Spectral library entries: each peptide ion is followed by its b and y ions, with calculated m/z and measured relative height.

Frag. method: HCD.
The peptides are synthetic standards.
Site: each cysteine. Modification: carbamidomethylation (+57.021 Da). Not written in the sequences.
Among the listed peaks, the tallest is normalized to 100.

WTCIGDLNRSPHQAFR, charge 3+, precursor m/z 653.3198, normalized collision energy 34
175.119 24 y1+
288.134 11 b2+
322.187 3 y2+
393.224 6 y3+
448.165 3 b3+
499.768 3 y8++
521.283 8 y4+
556.789 8 y9++
613.331 57 y10++
658.342 4 y5+
670.845 8 y11++
699.355 100 y12++
755.395 18 y6+
755.897 50 y13++
818.886 3 b14++
835.913 87 y14++
842.427 11 y7+
886.436 74 y15++

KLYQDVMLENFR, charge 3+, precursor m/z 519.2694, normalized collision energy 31
175.119 9 y1+
242.186 3 b2+
267.158 3 b4++
322.187 6 y2+
324.671 6 b5++
339.682 7 y5++
405.202 3 y6++
405.250 4 b3+
436.230 36 y3+
533.308 6 b4+
565.273 90 y4+
648.335 68 b5+
678.357 100 y5+
747.404 51 b6+
809.397 56 y6+
878.444 24 b7+
908.466 1 y7+
991.528 2 b8+

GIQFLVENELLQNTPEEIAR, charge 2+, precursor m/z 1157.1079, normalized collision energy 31
171.113 14 b2+
175.119 23 y1+
246.156 31 y2+
299.171 60 b3+
359.240 17 y3+
446.240 45 b4+
488.283 21 y4+
559.324 31 b5+
617.325 4 y5+
658.392 18 b6+
714.378 100 y6+
787.435 9 b7+
815.426 34 y7+
929.469 66 y8+
1030.520 17 b9+
1057.527 73 y9+
1143.604 8 b10+
1170.611 59 y10+
1256.688 4 b11+
1283.695 43 y11+
1412.738 17 y12+
1526.781 33 y13+
1655.823 47 y14+
1754.892 31 y15+
1867.976 8 y16+

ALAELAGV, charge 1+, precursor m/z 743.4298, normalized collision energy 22
256.166 2 b3+
359.229 9 y4+
385.208 14 b4+
488.271 6 y5+
498.292 44 b5+
559.309 6 y6+
569.329 100 b6+
626.351 35 b7+

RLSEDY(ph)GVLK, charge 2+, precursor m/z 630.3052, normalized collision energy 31
147.113 62 y1+
260.197 55 y2+
270.192 16 b2+
357.224 4 b3+
359.265 3 y3+
416.287 3 y4+
422.665 6 b6++
451.176 7 b7++
486.267 7 b4+
500.710 2 b8++
557.252 1 b9++
601.294 47 b5+
659.316 25 y5+
774.343 4 y6+
844.324 6 b6+
901.345 51 b7+
990.418 10 y8+
1000.414 100 b8+
1103.502 3 y9+
1113.498 65 b9+

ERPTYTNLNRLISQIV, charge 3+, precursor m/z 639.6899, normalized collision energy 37
118.086 24 y1+
231.170 18 y2+
286.151 22 b2+
374.685 2 b6++
484.251 5 b4+
623.320 41 b10++
647.315 10 b5+
679.862 34 b11++
736.404 24 b12++
748.362 4 b6+
779.920 36 b13++
843.950 100 b14++
862.405 11 b7+
900.492 5 b15++
1089.532 1 b9+

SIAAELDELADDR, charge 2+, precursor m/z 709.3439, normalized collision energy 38
175.119 55 y1+
201.123 89 b2+
272.160 64 b3+
290.146 100 y2+
343.198 10 b4+
405.173 14 y3+
472.240 4 b5+
476.210 23 y4+
589.294 31 y5+
718.337 54 y6+
833.364 64 y7+
946.448 58 y8+
1075.490 37 y9+
1146.527 34 y10+
1217.564 52 y11+

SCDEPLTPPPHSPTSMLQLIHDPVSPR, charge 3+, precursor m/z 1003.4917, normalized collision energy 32
175.119 6 y1+
248.070 14 b2+
272.172 5 y2+
359.204 4 y3+
363.097 19 b3+
404.209 6 y7++
460.751 2 y8++
492.139 14 b4+
555.325 100 y5+
589.192 3 b5+
670.352 10 y6+
702.276 3 b6+
803.324 9 b7+
807.411 20 y7+
845.951 4 y15++
889.467 6 y16++
920.495 10 y8+
957.996 6 y17++
1006.523 11 y18++
1033.579 5 y9+
1055.049 19 y19++
1103.576 43 y20++
1154.099 2 y21++
1161.637 4 y10+
1259.168 2 y23++
1274.722 2 y11+
1492.794 1 y13+
1690.895 6 y15+

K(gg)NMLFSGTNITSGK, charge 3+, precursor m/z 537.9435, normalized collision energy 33
147.113 20 y1+
204.134 26 y2+
291.166 48 y3+
357.188 30 b2+
392.214 100 y4+
418.210 4 b6++
488.229 89 b3+
497.245 5 b8++
505.298 41 y5+
601.313 96 b4+
619.341 59 y6+
628.321 3 y12++
661.332 4 b11++
720.389 27 y7+
748.381 31 b5+
777.410 57 y8+
835.413 7 b6+
864.442 76 y9+
892.435 8 b7+
1011.511 21 y10+